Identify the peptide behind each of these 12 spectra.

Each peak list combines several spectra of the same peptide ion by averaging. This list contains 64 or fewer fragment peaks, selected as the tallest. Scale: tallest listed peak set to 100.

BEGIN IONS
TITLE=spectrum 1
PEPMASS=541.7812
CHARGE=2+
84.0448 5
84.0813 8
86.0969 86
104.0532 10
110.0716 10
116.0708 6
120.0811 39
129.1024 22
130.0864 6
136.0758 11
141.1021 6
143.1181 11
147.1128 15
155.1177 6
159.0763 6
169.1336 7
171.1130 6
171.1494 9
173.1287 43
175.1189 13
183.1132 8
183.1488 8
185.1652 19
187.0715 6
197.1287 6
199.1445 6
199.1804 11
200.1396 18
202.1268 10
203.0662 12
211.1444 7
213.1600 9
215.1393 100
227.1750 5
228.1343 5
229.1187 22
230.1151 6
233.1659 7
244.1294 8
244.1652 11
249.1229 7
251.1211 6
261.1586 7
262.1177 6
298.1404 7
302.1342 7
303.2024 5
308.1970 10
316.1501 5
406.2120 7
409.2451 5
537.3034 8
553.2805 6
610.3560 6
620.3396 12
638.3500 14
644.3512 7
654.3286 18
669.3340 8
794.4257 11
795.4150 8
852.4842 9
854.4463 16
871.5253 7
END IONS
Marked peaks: 84.08 = K-17 immonium, 86.10 = L/I immonium, 120.08 = F immonium, 129.10 = y1-18, 130.09 = y1-17, 147.11 = y1, 229.12 = b2, 298.14 = b3-18, 303.20 = y3, 316.15 = b3, 406.21 = y4, 553.28 = y5, 654.33 = y6, 854.45 = y8
Possible sequences:
  DLSITFCGVK [firm, 99%]
Matched intensity: 32%; Protein's organism: Escherichia coli; Residues the ladder does not order: D1-L2, G8-V9

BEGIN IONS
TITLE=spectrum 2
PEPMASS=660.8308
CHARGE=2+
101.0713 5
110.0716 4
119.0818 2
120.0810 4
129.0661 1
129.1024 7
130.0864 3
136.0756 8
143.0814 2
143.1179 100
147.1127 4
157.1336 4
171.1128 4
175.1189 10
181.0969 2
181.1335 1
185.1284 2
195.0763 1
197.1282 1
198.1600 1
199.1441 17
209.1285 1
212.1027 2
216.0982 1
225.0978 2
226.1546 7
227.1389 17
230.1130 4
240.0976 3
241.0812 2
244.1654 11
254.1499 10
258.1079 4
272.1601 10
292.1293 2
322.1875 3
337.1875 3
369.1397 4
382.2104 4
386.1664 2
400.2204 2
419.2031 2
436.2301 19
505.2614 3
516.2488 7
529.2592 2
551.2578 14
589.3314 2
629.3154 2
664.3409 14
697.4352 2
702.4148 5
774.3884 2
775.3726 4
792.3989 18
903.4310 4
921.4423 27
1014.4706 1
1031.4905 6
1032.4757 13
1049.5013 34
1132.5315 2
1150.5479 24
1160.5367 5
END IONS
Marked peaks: 101.07 = Q immonium, 120.08 = F immonium, 143.12 = a1, 171.11 = b1, 175.12 = y1, 212.10 = TQ-18 internal, 230.11 = TQ internal, 240.10 = QE-18 internal, 244.17 = a2, 254.15 = b2-18, 258.11 = QE internal, 272.16 = b2, 322.19 = y2, 382.21 = b3-18, 386.17 = QEQ internal, 400.22 = b3, 419.20 = y3-17, 436.23 = y3, 516.25 = y8-18(2+), 529.26 = b4, 551.26 = y4, 664.34 = y5, 774.39 = y6-18, 775.37 = y6-17, 792.40 = y6, 903.43 = y7-18, 921.44 = y7, 1031.49 = y8-18, 1032.48 = y8-17, 1049.50 = y8, 1132.53 = y9-18, 1150.55 = y9
Possible sequences:
  [Carbamidomethyl]-LTQEQLDNFR [firm, 99%]
Matched intensity: 75%; Protein's organism: Escherichia coli; Residues the ladder does not order: none

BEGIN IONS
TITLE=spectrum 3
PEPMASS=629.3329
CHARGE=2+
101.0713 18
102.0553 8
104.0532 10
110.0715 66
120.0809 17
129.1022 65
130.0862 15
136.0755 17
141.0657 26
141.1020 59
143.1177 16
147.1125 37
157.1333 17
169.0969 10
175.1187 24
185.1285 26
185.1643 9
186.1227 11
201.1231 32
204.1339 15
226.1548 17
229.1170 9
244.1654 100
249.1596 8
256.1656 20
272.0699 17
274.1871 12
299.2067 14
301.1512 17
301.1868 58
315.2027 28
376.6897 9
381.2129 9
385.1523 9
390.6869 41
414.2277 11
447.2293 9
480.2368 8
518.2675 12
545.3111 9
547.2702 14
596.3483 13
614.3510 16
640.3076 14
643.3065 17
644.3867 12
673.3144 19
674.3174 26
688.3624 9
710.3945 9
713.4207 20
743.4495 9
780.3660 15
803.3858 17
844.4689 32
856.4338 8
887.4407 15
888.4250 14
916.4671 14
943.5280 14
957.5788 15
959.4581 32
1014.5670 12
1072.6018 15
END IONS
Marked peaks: 102.06 = E immonium, 169.10 = b2-17, 175.12 = y1, 186.12 = b2, 249.16 = b5(2+), 274.19 = y2, 299.21 = b3, 480.24 = y8(2+), 518.27 = y4, 959.46 = y8
Possible sequences:
  KGLPTWGDEVR [good, 90%]
Matched intensity: 11%; Protein's organism: Escherichia coli; Residues the ladder does not order: K1-G2, P4-T5, W6-G7, D8-E9

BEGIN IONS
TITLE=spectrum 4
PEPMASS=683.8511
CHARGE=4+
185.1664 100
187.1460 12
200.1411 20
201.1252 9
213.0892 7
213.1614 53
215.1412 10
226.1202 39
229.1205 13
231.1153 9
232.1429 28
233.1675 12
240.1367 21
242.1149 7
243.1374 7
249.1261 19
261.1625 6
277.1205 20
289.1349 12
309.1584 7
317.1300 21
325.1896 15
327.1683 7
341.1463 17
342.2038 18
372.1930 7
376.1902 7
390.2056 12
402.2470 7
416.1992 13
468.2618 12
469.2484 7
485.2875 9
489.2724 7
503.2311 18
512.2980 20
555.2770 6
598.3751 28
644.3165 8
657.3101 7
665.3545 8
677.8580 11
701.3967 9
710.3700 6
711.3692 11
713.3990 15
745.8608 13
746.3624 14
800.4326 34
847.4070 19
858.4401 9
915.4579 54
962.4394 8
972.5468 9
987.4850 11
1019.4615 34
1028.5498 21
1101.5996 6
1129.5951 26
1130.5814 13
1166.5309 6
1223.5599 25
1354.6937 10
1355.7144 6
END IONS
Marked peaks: 512.30 = y4, 745.86 = y14(2+), 746.36 = y14(2+) iso1, 847.41 = y7, 962.44 = y8, 1019.46 = y9, 1166.53 = y10, 1223.56 = y11
Possible sequences:
  KLLNEAKVC[Carbamidomethyl]VSPGIGFGDYGDTHVR [good, 90%]
Matched intensity: 13%; Protein's organism: Escherichia coli; Residues the ladder does not order: K1-S11, P12-I14, Y19-D21, T22-R25

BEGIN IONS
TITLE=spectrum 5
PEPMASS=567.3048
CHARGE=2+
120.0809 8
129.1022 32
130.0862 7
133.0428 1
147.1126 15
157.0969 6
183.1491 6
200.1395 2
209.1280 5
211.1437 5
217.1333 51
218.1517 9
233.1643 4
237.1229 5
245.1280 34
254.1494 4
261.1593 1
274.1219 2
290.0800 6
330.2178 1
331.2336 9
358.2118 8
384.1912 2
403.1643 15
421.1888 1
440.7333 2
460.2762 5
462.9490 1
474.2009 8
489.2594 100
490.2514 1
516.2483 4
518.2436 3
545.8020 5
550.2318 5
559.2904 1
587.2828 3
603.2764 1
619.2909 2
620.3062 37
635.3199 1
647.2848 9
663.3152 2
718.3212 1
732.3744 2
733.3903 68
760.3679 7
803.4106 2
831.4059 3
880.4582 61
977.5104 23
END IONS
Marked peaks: 120.08 = F immonium, 129.10 = a1, 130.09 = y1-17, 133.04 = C(cam) immonium, 147.11 = y1, 157.10 = b1, 200.14 = y2-18, 217.13 = PF-28 internal, 218.15 = y2, 233.16 = FI-28 internal, 245.13 = PF internal, 254.15 = b2, 261.16 = FI internal, 274.12 = IC[Carbamidomethyl] internal, 290.08 = C[Carbamidomethyl]E internal, 331.23 = y3, 358.21 = PFI internal, 403.16 = IC[Carbamidomethyl]E internal, 421.19 = FIC[Carbamidomethyl] internal, 440.73 = y7(2+), 460.28 = y4, 474.20 = C[Carbamidomethyl]ELA internal, 489.26 = y8(2+), 516.25 = IC[Carbamidomethyl]EL internal, 518.24 = PFIC[Carbamidomethyl] internal, 550.23 = FIC[Carbamidomethyl]E internal, 603.28 = y5-17, 620.31 = y5, 647.28 = PFIC[Carbamidomethyl]E internal, 733.39 = y6, 760.37 = PFIC[Carbamidomethyl]EL internal, 880.46 = y7, 977.51 = y8
Possible sequences:
  [Carbamyl]-LPFIC[Carbamidomethyl]ELAK [firm, 99%]
Matched intensity: 92%; Protein's organism: Escherichia coli; Residues the ladder does not order: none

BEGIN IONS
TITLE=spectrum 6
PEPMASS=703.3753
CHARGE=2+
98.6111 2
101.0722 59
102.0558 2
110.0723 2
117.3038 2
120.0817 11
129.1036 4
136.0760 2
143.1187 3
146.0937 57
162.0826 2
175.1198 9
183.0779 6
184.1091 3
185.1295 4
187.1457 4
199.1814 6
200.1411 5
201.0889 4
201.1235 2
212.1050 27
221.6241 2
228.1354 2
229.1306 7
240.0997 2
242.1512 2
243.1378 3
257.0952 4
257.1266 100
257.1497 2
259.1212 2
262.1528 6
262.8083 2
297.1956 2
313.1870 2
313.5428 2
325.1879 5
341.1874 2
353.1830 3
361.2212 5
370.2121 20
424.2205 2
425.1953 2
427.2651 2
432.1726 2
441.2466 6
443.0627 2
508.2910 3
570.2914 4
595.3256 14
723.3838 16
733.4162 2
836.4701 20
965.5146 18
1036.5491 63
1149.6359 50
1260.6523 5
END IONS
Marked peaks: 101.07 = a1, 102.06 = E immonium, 120.08 = F immonium, 175.12 = y1, 183.08 = AE-18 internal, 185.13 = IA internal, 201.09 = AE internal, 229.13 = a2, 240.10 = b2-17, 242.15 = QI internal, 243.14 = EL internal, 257.13 = b2, 262.15 = y2, 313.19 = QIA internal, 353.18 = b3-17, 361.22 = y3, 370.21 = b3, 424.22 = b4-17, 427.27 = IAEL internal, 441.25 = b4, 508.29 = y4, 570.29 = b5, 595.33 = y5, 723.38 = y6, 836.47 = y7, 965.51 = y8, 1036.55 = y9, 1149.64 = y10
Possible sequences:
  [Carbamidomethyl]-AQIAELQSFVSR [firm, 99%]
Matched intensity: 74%; Protein's organism: Escherichia coli; Residues the ladder does not order: A1-Q2

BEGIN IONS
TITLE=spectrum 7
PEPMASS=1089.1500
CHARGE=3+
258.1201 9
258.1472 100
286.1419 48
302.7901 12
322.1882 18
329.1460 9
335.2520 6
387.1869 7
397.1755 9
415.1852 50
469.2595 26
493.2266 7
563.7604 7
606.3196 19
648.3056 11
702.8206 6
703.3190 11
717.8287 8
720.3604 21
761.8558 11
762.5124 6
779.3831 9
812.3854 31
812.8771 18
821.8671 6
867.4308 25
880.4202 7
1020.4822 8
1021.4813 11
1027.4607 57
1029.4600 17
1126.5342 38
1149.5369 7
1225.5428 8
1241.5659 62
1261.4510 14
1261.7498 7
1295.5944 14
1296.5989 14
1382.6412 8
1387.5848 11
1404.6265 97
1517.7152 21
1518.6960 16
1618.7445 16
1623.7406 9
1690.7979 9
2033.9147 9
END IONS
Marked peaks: 322.19 = y2, 469.26 = y3, 493.23 = TIYD internal, 563.76 = y8(2+), 606.32 = y4, 702.82 = y10(2+), 720.36 = y5, 867.43 = y6, 880.42 = y14-17(2+), 1027.46 = y7, 1126.53 = y8, 1241.57 = y9, 1387.58 = y10-17, 1404.63 = y10, 1517.72 = y11, 1518.70 = y11 iso1, 1618.74 = y12
Possible sequences:
  [Succinyl]-DLELGGHM[Oxidation]ASFQSSATIYDVC[Carbamidomethyl]FNHFFR [good, 85%]
Matched intensity: 48%; Protein's organism: Escherichia coli; Residues the ladder does not order: D1-A15, F26-R27

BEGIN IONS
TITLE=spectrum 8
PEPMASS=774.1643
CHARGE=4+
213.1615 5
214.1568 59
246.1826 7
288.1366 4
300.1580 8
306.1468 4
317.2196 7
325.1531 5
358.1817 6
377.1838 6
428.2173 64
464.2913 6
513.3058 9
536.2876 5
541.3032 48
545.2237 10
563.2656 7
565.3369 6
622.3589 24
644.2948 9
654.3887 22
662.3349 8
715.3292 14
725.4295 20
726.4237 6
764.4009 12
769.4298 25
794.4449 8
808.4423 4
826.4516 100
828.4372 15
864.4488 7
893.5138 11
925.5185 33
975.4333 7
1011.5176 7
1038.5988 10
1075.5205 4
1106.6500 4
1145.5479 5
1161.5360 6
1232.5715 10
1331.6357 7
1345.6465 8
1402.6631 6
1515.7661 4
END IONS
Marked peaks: 213.16 = LV internal, 214.16 = a2, 246.18 = y2, 288.14 = FGT-18 internal, 300.16 = LDA internal, 306.15 = FGT internal, 317.22 = y3, 377.18 = GTFA internal, 428.22 = b4, 464.29 = y4, 513.31 = a5, 541.30 = b5, 565.34 = y5, 622.36 = y6, 654.39 = b6, 725.43 = b7, 726.42 = b14-18(2+), 769.43 = y7, 794.44 = b8-18, 808.44 = y8-18, 826.45 = y8, 893.51 = b9-18, 925.52 = y9, 1038.60 = y10
Possible sequences:
  [Carbamidomethyl]-ALDAIIASVTESLKEGDDVALVGFGTFAVK [good, 90%]
Matched intensity: 75%; Protein's organism: Escherichia coli; Residues the ladder does not order: A1-A4, S8-A20, V29-K30

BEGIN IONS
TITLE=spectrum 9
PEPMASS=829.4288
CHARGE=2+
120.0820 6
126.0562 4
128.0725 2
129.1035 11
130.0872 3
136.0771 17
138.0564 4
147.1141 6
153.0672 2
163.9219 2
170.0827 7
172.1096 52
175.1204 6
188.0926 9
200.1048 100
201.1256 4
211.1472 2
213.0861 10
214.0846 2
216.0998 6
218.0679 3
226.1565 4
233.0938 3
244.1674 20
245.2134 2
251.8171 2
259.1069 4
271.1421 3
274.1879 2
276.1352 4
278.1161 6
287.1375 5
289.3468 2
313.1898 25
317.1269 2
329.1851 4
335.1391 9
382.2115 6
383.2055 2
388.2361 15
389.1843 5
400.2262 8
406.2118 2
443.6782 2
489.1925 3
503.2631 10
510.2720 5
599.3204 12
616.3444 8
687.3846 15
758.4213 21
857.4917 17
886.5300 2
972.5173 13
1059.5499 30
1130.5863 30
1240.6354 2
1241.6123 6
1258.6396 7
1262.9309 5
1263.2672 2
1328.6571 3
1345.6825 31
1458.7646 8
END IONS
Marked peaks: 172.11 = a2, 175.12 = y1, 200.10 = b2, 201.13 = IS internal, 216.10 = SQ internal, 274.19 = y2, 287.14 = SQA internal, 313.19 = b3, 329.19 = ISQ internal, 382.21 = b4-18, 388.24 = y3, 400.23 = b4, 503.26 = y4, 510.27 = b5-18, 599.32 = b6, 616.34 = y5, 687.38 = y6, 758.42 = y7, 857.49 = y8, 972.52 = y9, 1059.55 = y10, 1130.59 = y11, 1240.64 = y12-18, 1241.61 = y12-17, 1258.64 = y12, 1328.66 = y13-17, 1345.68 = y13, 1458.76 = y14
Possible sequences:
  [Carbamidomethyl]-AAISQASDVAALDNVR [firm, 99%]
Matched intensity: 72%; Protein's organism: Escherichia coli; Residues the ladder does not order: A1-A2

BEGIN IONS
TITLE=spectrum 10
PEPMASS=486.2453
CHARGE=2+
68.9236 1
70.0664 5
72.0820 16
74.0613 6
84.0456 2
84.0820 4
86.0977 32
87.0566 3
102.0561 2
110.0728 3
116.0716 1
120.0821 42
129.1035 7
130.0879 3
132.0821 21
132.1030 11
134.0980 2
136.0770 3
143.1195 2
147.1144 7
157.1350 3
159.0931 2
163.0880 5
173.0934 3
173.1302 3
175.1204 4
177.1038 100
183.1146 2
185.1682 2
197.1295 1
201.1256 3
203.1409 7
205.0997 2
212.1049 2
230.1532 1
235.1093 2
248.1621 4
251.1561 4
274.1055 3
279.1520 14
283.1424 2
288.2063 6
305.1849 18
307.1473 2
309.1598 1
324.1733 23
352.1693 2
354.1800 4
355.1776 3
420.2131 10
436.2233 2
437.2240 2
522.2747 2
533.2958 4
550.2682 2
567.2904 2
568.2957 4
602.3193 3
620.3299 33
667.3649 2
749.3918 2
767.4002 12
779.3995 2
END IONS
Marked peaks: 74.06 = T immonium, 84.08 = K-17 immonium, 86.10 = L/I immonium, 120.08 = F immonium, 129.10 = y1-18, 130.09 = y1-17, 147.11 = y1, 173.13 = SI-28 internal, 177.10 = a1, 183.11 = SI-18 internal, 201.13 = SI internal, 205.10 = b1, 230.15 = y2-18, 235.11 = FS internal, 248.16 = y2, 274.11 = DGT internal, 305.18 = y3, 324.17 = a2, 352.17 = b2, 420.21 = y4, 533.30 = y5, 602.32 = y6-18, 620.33 = y6, 749.39 = y7-18, 767.40 = y7
Possible sequences:
  [Carbamidomethyl]-FFSIDGTK [firm, 99%]
Matched intensity: 68%; Protein's organism: Escherichia coli; Residues the ladder does not order: none

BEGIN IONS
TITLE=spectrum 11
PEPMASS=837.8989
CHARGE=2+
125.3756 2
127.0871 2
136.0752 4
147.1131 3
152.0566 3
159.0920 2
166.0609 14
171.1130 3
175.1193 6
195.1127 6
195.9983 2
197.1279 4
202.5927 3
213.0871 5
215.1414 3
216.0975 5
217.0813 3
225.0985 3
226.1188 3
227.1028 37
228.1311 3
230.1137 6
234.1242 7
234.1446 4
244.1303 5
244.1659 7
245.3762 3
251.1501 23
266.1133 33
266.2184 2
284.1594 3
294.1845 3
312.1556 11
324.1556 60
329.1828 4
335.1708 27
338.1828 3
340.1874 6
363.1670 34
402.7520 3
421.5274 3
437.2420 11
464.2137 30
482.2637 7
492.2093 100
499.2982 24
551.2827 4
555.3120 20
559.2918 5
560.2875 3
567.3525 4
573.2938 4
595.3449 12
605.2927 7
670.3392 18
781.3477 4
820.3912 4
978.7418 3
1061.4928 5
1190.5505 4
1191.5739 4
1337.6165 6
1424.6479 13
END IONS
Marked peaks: 175.12 = y1, 251.15 = b2, 338.18 = b3, 499.30 = y5, 1190.55 = y12, 1191.57 = y12 iso1, 1337.62 = y13, 1424.65 = y14
Possible sequences:
  IHSFESCGTVDGPGIR [good, 90%]
Matched intensity: 13%; Protein's organism: Escherichia coli; Residues the ladder does not order: I1-H2, E5-D11, G12-I15

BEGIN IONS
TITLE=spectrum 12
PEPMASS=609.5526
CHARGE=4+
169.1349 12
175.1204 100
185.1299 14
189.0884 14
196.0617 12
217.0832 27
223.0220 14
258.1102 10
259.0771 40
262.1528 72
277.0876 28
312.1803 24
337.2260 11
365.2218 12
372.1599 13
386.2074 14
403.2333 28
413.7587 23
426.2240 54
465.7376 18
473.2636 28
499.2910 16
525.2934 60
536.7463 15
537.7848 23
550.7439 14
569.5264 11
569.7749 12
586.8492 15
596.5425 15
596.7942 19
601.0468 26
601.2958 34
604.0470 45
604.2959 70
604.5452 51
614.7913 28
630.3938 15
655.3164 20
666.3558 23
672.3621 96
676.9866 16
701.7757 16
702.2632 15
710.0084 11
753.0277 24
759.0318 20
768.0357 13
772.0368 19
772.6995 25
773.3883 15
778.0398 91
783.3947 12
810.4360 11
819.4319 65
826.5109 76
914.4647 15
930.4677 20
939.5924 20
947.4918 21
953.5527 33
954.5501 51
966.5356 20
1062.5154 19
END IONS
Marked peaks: 175.12 = y1, 258.11 = DAA internal, 312.18 = y2, 386.21 = KDAA internal, 426.22 = y3, 465.74 = y7-17(2+), 525.29 = y4, 672.36 = y5, 819.43 = y6, 930.47 = y7-17, 947.49 = y7, 1062.52 = y8
Possible sequences:
  RAASEAVKDAALSCDQFFVNHR [good, 90%]
Matched intensity: 28%; Protein's organism: Escherichia coli; Residues the ladder does not order: R1-C14

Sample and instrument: The sample originates from Escherichia coli. Fragmentation used: HCD.